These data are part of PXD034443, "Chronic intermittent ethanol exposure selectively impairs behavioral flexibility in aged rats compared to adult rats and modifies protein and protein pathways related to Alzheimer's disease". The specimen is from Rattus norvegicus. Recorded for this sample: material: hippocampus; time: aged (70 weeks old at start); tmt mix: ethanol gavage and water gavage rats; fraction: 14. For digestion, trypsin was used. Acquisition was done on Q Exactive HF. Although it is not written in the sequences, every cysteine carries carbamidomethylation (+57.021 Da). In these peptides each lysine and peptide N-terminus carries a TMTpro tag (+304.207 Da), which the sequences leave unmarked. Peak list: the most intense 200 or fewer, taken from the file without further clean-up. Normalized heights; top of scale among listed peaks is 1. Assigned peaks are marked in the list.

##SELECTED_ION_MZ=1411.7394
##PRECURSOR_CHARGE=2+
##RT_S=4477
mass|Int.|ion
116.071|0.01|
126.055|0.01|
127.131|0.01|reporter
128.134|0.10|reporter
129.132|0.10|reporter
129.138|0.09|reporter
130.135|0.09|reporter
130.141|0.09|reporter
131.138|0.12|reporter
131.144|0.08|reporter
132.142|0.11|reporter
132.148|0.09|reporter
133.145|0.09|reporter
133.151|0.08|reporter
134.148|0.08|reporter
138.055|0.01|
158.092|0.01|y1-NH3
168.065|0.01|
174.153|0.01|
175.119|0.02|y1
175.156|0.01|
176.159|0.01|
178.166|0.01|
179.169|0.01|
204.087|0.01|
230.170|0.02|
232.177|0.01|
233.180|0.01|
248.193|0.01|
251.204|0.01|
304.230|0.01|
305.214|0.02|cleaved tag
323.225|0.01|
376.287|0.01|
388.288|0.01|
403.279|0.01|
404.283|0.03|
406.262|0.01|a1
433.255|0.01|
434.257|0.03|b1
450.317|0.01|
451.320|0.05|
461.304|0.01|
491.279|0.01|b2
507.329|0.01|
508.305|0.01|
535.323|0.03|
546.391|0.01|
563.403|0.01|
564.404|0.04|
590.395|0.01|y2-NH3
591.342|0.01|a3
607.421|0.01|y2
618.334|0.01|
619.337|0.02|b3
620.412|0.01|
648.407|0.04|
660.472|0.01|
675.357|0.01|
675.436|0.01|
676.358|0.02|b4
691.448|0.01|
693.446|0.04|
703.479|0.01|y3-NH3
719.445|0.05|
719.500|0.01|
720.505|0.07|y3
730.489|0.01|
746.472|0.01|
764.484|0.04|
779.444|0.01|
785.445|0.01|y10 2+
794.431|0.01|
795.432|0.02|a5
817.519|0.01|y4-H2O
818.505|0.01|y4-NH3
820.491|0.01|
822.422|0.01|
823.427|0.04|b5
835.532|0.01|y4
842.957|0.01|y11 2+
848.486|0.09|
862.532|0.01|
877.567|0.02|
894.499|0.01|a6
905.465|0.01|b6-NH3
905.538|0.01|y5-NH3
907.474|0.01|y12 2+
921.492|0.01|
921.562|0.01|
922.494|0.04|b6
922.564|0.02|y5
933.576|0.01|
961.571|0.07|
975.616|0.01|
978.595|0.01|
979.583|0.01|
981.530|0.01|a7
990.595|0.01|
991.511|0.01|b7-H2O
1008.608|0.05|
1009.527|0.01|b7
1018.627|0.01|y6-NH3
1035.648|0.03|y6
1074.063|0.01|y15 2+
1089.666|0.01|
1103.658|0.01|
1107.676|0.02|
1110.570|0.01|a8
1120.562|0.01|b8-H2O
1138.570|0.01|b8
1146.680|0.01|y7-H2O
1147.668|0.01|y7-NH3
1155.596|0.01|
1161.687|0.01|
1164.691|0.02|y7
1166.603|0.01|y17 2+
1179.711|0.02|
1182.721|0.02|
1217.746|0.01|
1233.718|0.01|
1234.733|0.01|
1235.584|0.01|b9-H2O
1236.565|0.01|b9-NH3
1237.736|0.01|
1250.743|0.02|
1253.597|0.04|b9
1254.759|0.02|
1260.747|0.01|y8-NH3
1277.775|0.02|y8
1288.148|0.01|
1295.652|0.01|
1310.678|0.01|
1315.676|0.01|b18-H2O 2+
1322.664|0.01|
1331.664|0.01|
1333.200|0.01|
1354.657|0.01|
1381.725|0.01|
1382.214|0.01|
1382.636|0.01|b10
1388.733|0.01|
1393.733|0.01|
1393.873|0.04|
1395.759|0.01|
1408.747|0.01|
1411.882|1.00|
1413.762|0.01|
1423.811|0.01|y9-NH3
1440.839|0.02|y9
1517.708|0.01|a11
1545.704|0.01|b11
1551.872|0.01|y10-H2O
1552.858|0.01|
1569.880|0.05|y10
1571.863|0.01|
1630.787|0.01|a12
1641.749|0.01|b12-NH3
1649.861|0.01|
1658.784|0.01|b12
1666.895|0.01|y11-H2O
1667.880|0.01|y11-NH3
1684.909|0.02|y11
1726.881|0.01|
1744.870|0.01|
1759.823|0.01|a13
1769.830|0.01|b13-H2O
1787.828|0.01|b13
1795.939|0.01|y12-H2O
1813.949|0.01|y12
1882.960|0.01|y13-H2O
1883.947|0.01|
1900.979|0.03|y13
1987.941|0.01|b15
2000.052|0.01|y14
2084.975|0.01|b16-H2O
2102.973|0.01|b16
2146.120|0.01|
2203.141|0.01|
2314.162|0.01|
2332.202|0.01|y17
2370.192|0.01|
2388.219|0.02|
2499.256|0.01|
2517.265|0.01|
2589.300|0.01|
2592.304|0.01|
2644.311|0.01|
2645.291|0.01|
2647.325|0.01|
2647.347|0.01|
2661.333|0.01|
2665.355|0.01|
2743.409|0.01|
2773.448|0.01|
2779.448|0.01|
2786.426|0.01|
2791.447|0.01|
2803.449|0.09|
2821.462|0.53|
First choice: EGQGFVSEDEYLEISDIKR
Confidence: 99%
Elemental formula: C112[13C]14H198N26[15N]4O42; Precursor error: +0.4 ppm; Share of listed intensity explained: 42%; Cleavages seen: 18 of 18; Protein: Opioid-binding protein/cell adhesion molecule (Opcml, P32736); Protein positions: 176-194; Species: Rattus norvegicus